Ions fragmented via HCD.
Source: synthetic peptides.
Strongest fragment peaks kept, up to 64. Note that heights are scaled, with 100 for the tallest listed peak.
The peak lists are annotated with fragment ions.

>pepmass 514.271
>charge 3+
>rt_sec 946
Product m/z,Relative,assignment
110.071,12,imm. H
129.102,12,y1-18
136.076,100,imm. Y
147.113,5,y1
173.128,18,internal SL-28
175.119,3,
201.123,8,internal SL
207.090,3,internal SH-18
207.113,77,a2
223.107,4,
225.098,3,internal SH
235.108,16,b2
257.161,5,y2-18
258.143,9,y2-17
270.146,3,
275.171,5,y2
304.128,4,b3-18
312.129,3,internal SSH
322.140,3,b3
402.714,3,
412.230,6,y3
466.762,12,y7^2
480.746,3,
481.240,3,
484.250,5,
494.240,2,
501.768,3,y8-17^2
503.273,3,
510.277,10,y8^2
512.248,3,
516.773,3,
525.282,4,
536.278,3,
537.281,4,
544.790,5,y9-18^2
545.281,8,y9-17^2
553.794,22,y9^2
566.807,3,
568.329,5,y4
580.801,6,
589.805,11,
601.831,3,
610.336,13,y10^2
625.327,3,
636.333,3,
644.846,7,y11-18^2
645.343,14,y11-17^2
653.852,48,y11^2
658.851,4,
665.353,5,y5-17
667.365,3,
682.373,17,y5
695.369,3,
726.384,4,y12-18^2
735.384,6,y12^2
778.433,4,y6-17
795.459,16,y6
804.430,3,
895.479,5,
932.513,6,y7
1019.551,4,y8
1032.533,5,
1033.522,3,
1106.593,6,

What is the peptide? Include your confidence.
  AYSLSSHLNRHQK - 99%

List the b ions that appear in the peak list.
b2 and b3.